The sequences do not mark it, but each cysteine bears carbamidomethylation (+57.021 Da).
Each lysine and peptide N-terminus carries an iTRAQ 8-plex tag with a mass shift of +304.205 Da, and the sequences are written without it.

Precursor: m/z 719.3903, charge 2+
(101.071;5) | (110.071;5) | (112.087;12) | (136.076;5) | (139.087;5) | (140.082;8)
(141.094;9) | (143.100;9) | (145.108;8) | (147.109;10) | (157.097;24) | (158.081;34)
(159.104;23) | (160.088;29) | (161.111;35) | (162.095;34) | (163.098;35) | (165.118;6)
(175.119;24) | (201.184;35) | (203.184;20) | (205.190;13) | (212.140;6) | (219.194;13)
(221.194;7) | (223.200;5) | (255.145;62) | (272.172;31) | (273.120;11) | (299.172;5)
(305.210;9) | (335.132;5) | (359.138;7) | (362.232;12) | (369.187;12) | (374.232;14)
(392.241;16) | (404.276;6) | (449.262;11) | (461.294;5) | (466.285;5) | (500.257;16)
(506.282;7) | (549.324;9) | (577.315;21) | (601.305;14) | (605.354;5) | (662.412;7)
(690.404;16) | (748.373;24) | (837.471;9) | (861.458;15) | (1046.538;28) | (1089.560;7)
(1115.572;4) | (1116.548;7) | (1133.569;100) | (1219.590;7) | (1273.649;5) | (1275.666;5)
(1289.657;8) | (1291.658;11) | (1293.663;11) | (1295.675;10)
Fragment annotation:
y1 175.119
y2 272.172
y5 500.257
y6 601.305
y7 748.373
y8 861.458
y10 1046.538
b1 392.241
b2 449.262
b4 690.404
b5 837.471
y2-NH3 255.145
y3-NH3 369.187
a3 549.324
a4 662.412
int(GQL) 299.172
immonium Q 101.071
immonium R-NH3 112.087
intact tag 305.210
Plausible peptides: {"SGQLFTGGNPR": 0.99}
Mods: only the fixed ones
Monoisotopic mass: 1436.7679 Da
Error: -1.3 ppm
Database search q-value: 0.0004
Species: Phaeodactylum tricornutum

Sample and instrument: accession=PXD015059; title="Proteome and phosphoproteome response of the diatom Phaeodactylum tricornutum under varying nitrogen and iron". Sample organism: Phaeodactylum tricornutum. Sample conditions: material: cells. Protease for the digest: trypsin. The instrument in this experiment was LTQ Orbitrap Velos.